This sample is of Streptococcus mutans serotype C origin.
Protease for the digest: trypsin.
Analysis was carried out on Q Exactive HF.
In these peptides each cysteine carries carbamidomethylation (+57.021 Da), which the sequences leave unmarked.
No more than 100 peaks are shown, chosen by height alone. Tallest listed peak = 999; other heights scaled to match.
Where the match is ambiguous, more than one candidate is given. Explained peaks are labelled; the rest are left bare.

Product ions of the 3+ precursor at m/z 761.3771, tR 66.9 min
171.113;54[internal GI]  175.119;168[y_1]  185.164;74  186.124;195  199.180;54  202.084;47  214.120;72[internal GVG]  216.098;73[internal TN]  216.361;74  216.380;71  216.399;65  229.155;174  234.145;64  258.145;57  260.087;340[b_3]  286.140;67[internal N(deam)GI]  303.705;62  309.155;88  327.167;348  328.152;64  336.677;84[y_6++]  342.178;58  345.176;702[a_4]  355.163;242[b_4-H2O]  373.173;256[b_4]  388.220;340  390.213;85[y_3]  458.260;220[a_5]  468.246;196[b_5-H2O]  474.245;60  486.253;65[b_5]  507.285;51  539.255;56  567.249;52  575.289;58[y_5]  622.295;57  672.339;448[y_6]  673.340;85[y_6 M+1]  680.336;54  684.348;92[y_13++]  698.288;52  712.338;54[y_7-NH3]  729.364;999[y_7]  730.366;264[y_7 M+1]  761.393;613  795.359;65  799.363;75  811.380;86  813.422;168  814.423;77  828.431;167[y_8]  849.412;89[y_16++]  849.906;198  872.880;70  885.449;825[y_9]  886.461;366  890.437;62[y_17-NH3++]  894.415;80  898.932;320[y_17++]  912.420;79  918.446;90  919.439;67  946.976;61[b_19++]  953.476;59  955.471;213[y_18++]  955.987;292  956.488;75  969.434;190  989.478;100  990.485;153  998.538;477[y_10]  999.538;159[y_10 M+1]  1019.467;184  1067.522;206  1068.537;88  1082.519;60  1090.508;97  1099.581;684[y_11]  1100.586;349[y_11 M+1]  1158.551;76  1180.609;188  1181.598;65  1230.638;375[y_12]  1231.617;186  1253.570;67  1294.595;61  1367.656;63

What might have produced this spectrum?
SN(deam)GIIVTNDHMTLGVGPGQTNR
Probability: 0.90

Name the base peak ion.
The peak at m/z 729.364 is the ion y_7, which here means the last 7 residues (GPGQTNR), charge 1+.

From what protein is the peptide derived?
Bifunctional purine biosynthesis protein PurH (purH, Q8DWK8), residues 418 to 439.

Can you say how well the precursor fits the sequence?
The deviation from the calculated m/z of 761.3780 is -1.1 ppm.

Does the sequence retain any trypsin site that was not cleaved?
Zero.